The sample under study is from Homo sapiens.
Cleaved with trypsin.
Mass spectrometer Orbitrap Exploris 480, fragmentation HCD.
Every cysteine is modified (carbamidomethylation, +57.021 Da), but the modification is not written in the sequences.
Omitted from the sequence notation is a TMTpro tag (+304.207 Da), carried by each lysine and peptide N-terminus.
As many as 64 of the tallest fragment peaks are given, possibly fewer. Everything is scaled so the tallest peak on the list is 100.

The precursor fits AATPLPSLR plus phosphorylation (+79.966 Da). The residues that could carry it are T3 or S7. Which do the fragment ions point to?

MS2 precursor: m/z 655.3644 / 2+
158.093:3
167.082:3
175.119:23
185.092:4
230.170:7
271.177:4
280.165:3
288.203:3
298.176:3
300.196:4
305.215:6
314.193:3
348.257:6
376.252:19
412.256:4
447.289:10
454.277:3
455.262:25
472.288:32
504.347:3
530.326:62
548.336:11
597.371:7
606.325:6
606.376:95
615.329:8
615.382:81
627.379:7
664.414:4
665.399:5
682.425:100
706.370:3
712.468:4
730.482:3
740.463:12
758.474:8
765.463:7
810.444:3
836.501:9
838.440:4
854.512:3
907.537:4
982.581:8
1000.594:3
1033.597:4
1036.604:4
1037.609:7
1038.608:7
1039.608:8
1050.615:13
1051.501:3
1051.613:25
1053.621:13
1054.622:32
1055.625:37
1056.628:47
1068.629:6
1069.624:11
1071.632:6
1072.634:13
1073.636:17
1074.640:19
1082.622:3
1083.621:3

The ions y4 at 472.288, y6 at 682.425 and b5 at 838.440 fit T3 and not S7. T3 bears the modification, and the peptide is AAT[+79.9663]PLPSLR.

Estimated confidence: high, 99%
Annotated peaks:
158.093 → y1-NH3
167.082 → internal PS-H2O
175.119 → y1
185.092 → internal PS
271.177 → y2-NH3
280.165 → internal LPS-H2O
288.203 → y2
298.176 → internal LPS
305.215 → tag ion
348.257 → a1
376.252 → b1
447.289 → b2
454.277 → y4-H2O
455.262 → y4-NH3
472.288 → y4
530.326 → b3-H3PO4
606.376 → p-H3PO4^2
627.379 → b4-H3PO4
664.414 → y6-H2O
665.399 → y6-NH3
682.425 → y6
740.463 → b5-H3PO4
765.463 → y7-H3PO4
810.444 → a5
836.501 → y8-H3PO4
838.440 → b5